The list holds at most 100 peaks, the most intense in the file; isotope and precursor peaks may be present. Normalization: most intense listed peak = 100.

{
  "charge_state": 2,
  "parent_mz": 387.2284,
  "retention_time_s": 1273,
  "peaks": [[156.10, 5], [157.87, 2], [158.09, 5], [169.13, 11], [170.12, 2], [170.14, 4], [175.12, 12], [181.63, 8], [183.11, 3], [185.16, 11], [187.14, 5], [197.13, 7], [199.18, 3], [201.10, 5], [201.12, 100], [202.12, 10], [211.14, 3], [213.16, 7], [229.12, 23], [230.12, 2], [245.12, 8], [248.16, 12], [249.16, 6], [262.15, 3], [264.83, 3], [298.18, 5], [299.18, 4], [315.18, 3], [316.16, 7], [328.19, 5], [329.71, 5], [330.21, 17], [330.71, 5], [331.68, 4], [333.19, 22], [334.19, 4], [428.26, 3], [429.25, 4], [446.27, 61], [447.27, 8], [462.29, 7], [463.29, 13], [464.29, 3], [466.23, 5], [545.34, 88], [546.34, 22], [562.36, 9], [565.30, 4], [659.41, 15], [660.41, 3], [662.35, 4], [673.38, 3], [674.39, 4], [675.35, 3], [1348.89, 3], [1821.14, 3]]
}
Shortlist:
- DIVLASR (0.99)
Modifications: none
Calculated mass: 772.4443 Da
Share of listed intensity explained: 67%
Backbone bonds with an ion: 5 of 6
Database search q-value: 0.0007
Source protein: Maintenance of telomere capping protein 5 (MTC5, Q03897)
Observed mass: 772.442 Da
Annotated peaks:
mz,ion
201.12,a_2
545.34,y_5
446.27,y_4
229.12,b_2
546.34,y_5 isotope
333.19,y_3
175.12,y_1
185.16,internal-IV-CO
202.12,a_2 isotope
447.27,y_4 isotope
245.12,y_2-NH3
213.16,internal-IV
316.16,y_3-NH3
328.19,b_3
158.09,y_1-NH3
334.19,y_3 isotope
429.25,y_4-NH3
262.15,y_2
428.26,y_4-H2O
315.18,y_3-H2O
230.12,b_2 isotope

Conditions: Material from Saccharomyces cerevisiae was analysed. Sample conditions: strain: BY4741; material: isolated vacuoles; genotype: vps35 deletion; time: stationary phase. Enzyme: trypsin. Which instrument and fragmentation? Orbitrap Eclipse and HCD.